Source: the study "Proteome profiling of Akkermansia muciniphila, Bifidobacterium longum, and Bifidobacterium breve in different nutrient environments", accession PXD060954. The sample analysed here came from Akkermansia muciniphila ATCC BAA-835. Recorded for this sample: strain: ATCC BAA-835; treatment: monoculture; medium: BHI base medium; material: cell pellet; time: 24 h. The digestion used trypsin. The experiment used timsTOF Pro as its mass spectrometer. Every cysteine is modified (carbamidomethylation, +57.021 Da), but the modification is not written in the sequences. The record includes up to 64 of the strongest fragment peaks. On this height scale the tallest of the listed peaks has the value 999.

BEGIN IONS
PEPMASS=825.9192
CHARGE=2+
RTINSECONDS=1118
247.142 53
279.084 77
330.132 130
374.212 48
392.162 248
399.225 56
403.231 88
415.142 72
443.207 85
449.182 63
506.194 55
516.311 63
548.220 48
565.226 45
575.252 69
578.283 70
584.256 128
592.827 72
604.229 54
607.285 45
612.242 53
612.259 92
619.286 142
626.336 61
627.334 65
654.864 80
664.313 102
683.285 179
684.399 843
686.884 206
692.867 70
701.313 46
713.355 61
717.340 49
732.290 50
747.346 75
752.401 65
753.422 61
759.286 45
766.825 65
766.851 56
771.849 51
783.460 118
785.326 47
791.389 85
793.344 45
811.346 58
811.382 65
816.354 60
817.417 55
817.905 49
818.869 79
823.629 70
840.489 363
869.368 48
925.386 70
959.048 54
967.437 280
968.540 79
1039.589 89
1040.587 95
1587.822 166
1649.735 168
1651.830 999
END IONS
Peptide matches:
#1 M[+15.9949]MIGYAQGVPAIVER (75%)
#2 MM[+15.9949]IGYAQGVPAIVER (25%)
Same sequence; the site is what is uncertain.
Organism: Akkermansia muciniphila
Observed mass: 1649.824 Da
Peak assignments for the leading candidate: b2 279.084; b3 392.162; y3 403.231; b4 449.182; y4 516.311; a5 584.256; y11-18(2+) 592.827; b5 612.259; b6-64 619.286; b6 683.285; y6 684.399; y13(2+) 686.884; b7-64 747.346; y14(2+) 752.401; y7 783.460; b7-18 793.344; b7 811.346; precursor-17(2+) 817.417; y8 840.489; b9 967.437; y9 968.540; y10 1039.589; y10+i 1040.587